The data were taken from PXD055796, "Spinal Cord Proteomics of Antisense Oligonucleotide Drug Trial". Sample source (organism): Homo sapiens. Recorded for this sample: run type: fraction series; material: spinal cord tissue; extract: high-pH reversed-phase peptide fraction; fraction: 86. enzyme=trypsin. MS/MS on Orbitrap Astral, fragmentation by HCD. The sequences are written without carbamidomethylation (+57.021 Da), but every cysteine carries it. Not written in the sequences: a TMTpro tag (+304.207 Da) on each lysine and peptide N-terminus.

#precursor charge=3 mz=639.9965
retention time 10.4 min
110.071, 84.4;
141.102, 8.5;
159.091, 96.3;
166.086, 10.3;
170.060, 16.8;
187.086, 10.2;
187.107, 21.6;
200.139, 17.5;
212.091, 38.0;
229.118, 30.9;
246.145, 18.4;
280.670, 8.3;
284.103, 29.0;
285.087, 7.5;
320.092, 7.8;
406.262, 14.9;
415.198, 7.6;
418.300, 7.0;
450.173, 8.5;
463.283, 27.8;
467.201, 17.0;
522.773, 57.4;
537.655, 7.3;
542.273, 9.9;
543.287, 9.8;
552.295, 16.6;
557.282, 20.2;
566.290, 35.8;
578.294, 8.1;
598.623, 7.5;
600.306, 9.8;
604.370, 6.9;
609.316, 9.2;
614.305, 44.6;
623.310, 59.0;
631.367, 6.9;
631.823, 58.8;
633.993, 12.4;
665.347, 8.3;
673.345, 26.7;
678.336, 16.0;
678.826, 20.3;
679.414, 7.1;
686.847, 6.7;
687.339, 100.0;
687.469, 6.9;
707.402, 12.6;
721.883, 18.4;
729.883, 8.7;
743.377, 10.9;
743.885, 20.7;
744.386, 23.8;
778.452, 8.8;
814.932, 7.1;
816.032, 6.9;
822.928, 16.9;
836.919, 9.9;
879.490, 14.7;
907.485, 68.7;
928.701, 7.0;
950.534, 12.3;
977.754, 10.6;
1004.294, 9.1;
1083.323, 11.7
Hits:
1) TGPFAEHSNQLWNI (confidence 0.99)
Precursor mass error: -1.5 ppm
Protein: Serine/threonine-protein phosphatase 2A activator (PTPA, Q15257)
Position in protein: 300-313
Interpreted peaks: 110.071 -> immonium H, 159.091 -> immonium W, 229.118 -> y2-NH3, 246.145 -> y2, 406.262 -> b1, 415.198 -> y3-NH3, 463.283 -> b2, 467.201 -> internal HSNQ, 522.773 -> b7^2+, 542.273 -> internal NQLW, 557.282 -> b8-H2O^2+, 566.290 -> b8^2+, 614.305 -> b9-H2O^2+, 623.310 -> b9^2+, 633.993 -> prec-H2O^3+, 678.336 -> b10-H2O^2+, 678.826 -> b10-NH3^2+, 679.414 -> a4, 687.339 -> b10^2+, 707.402 -> b4, 743.885 -> b11^2+, 744.386 -> b11^2+ isotope, 778.452 -> b5, 836.919 -> b12^2+, 879.490 -> a6, 907.485 -> b6